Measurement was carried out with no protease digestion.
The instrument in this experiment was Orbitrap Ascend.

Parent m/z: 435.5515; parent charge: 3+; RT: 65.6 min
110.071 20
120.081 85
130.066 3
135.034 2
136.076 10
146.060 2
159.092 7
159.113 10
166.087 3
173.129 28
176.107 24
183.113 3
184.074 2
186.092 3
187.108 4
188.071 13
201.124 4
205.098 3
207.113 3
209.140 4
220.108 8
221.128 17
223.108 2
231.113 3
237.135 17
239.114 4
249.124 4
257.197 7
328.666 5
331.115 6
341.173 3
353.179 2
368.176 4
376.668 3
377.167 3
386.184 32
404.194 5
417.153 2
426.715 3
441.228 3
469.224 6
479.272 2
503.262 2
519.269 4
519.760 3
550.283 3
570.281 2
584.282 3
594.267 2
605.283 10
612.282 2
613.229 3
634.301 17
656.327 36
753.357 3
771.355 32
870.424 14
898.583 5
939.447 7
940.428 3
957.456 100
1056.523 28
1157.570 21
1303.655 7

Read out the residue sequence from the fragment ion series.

The 3+ precursor at m/z 435.5515 corresponds to a neutral mass of 1303.633 Da.

y ladder as read from the C-terminus, with water plus a proton (19.018) as the base:
y1 205.098: +186.080 = W
y? 519.269: +314.171 = a gap that could be K + W
y? 656.327: +137.058 = H
y? 771.355: +115.028 = D
y? 870.424: +99.069 = V
y? 957.456: +87.032 = S
y? 1056.523: +99.067 = V
y? 1157.570: +101.047 = T
From the end of the y ladder to the whole peptide (MH+): 147.07 = F

From these steps alone: FTVSVDH{314.171}W.

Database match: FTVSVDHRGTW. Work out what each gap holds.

314.171 = RGT (calculated 314.170)
Peptide mass: 1303.631 Da (calculated).

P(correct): 99%
Annotated peaks: 205.098 y1, 519.269 y4, 656.327 y5, 328.666 y5 2+, 771.355 y6, 386.184 y6 2+, 870.424 y7, 957.456 y8, 1056.523 y9, 1157.570 y10, 249.124 b2, 939.447 y8-H2O, 940.428 y8-NH3, 519.760 y9-H2O 2+, 570.281 y10-H2O 2+, 231.113 b2-H2O, 221.128 a2, 159.113 VS-CO internal, 173.129 TV-CO internal, 183.113 TV-H2O internal, 187.108 VS internal, 201.124 TV internal, 110.071 immonium H, 120.081 immonium F, 159.092 immonium W